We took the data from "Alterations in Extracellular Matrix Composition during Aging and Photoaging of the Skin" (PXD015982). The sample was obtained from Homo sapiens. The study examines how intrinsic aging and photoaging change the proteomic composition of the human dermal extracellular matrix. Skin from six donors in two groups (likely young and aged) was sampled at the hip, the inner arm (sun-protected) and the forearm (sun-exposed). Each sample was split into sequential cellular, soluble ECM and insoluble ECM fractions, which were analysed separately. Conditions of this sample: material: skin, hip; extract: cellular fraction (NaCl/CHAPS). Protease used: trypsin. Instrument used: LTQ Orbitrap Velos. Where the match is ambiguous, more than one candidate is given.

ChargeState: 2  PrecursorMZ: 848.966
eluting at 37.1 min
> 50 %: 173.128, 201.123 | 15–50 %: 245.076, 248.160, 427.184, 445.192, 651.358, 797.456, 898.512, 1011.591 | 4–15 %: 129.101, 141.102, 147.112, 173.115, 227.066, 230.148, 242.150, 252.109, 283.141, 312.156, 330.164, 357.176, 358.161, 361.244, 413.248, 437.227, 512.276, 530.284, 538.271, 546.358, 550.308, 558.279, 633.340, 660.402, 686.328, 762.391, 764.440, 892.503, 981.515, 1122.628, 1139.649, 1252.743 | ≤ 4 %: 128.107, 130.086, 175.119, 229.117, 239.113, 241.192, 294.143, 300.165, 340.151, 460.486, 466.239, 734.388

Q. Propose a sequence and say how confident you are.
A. SLEDLQLTHNK[Carbamidomethyl]ITK (good)

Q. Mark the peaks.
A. 147.11: y1 +K | 248.16: y2 +T | 361.24: y3 +I | 546.36: y4 +K[Carbamidomethyl] | 660.40: y5 +N | 797.46: y6 +H | 898.51: y7 +T | 1011.59: y8 +L | 1139.65: y9 +Q | 1252.74: y10 +L | 201.12: b2 +SL | 330.16: b3 +E | 445.19: b4 +D | 558.28: b5 +L | 686.33: b6 +Q | 129.10: y1-H2O | 130.09: y1-NH3 | 230.15: y2-H2O | 1122.63: y9-NH3 | 312.16: b3-H2O | 427.18: b4-H2O | 173.13: a2 | 530.28: a5 | 227.07: int(ED-H2O) | 229.12: int(DL) | 239.11: int(TH) | 242.15: int(LQ) | 245.08: int(ED) | 252.11: int(HN) | 300.17: int(NK[Carbamidomethyl]) | 340.15: int(LED-H2O) | 357.18: int(DLQ) | 358.16: int(LED) | 413.25: int(NK[Carbamidomethyl]I) | 437.23: int(HNK[Carbamidomethyl]) | 466.24: int(LTHN) | 538.27: int(THNK[Carbamidomethyl]) | 550.31: int(HNK[Carbamidomethyl]I)